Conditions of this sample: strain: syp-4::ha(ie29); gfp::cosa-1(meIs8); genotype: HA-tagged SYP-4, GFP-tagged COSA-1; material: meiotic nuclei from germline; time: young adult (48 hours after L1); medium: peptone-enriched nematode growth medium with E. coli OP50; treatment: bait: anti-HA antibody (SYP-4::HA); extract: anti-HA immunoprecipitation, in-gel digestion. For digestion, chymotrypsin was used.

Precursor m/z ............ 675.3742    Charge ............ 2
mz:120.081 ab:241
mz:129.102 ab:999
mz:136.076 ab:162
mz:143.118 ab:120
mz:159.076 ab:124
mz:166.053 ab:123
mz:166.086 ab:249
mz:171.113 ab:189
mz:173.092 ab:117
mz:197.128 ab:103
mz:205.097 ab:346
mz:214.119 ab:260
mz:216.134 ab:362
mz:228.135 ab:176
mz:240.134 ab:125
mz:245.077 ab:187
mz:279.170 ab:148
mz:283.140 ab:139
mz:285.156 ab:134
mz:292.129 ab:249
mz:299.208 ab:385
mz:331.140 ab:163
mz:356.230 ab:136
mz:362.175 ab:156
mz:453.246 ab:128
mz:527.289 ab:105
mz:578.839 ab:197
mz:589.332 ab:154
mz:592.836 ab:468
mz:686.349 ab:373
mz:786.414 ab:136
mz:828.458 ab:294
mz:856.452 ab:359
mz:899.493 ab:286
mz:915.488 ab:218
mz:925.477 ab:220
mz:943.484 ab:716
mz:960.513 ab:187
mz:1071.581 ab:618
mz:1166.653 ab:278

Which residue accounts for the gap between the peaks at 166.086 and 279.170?
Gap: 113.084 | Match: leucine or isoleucine (L/I) | Residue mass: 113.084

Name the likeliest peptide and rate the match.
ATIERDGLSKIF (0.99)

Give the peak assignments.
y1 166.086, y2 279.170, y10^2 589.332, b2 173.092, b6 686.349, b8 856.452, b9 943.484, b10 1071.581, b11^2 592.836, b9-H2O 925.477, b10-H2O^2 527.289, b11-H2O 1166.653, a8 828.458, a9 915.488, imm. F 120.081